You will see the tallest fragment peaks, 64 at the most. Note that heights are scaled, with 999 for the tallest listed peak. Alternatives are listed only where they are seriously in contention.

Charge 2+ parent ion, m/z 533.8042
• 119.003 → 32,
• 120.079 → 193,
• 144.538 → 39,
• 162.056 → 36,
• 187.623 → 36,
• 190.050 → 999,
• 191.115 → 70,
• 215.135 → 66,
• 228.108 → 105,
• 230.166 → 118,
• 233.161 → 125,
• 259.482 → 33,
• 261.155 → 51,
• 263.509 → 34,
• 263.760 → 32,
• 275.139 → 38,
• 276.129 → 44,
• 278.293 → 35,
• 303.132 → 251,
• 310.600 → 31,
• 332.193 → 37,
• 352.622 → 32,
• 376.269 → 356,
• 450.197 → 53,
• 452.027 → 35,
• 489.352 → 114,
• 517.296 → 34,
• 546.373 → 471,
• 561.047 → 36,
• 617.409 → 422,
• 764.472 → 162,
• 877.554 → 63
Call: [Acetyl]-M[Oxidation]GLIFAK[TMT6plex] [85%]
Formula: C47[13C]4H84N9[15N]O12S; Precursor mass error: -14.7 ppm; Taxon: Mus musculus; Measured neutral mass: 1065.594 Da; Order taken from the database: G2-A6
Assigned peaks: y(1) 376.269 | y(6) 877.554 | b(1) 190.050 | a(1) 162.056 | Imm-F 120.079

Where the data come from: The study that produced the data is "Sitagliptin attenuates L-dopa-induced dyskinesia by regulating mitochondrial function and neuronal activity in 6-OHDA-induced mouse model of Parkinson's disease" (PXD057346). Species: Mus musculus. The study tests whether sitagliptin, an antidiabetic drug, reduces L-dopa-induced dyskinesia in a mouse model of Parkinson's disease made by unilateral 6-OHDA lesion. Lesioned mice received L-dopa with vehicle or with sitagliptin for 11 days, and striatal proteomes were compared by TMT 11-plex labelling with high-pH fractionation. The sample: run type: fraction series; material: striatum; mixed conditions: vehicle + L-dopa and sitagliptin + L-dopa; fraction: fraction 07. The enzyme used for digestion was trypsin. Acquired on Orbitrap Exploris 240 with HCD.